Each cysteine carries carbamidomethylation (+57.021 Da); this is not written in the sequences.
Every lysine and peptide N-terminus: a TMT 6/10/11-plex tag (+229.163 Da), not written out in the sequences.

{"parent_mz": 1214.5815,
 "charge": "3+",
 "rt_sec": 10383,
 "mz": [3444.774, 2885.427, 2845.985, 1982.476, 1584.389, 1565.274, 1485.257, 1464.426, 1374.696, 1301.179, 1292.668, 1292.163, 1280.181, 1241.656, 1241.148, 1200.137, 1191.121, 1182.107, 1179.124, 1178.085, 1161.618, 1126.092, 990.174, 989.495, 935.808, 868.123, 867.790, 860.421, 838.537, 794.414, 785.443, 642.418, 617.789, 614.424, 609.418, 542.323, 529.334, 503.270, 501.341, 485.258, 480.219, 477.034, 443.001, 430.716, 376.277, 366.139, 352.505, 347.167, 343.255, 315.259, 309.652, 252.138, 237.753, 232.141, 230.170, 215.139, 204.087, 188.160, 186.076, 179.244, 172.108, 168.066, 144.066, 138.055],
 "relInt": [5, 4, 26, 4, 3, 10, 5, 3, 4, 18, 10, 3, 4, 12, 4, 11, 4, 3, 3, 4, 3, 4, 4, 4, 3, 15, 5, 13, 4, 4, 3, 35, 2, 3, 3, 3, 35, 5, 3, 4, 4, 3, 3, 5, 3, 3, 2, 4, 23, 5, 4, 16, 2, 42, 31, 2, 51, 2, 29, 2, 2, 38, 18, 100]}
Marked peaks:
  232.14 y2 +GR
  347.17 y3 +D
  503.27 y4 +R
  252.14 y4++
  309.65 y5++ +D
  860.42 y7 +LE
  430.72 y7++
  343.26 b1 +L
  529.33 b2 +W
  642.42 b3 +L
  838.54 b5 +PV
  485.26 y4-H2O
  315.26 a1
  501.34 a2
  614.42 a3
  138.06 oxonium HexNAc fragment
  144.07 oxonium HexNAc fragment
  168.07 oxonium HexNAc-2H2O
  186.08 oxonium HexNAc-H2O
  204.09 oxonium HexNAc
  366.14 oxonium HexHexNAc
  867.79 Y1+++
  989.50 Y3+++
  1301.18 Y1++
  215.14 int LT
  230.17 intact tag
Assignment: LWLPVNLTWADLEDRDGR, glycosylated (about 1241 Da of glycan, composition uncertain), taking the precursor as the M+2 isotope peak
Chance of being right: 90%
Neutral mass: 3640.723 Da

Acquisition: Sample from Homo sapiens. enzyme=trypsin. MS instrument: Q Exactive | fragmentation: HCD.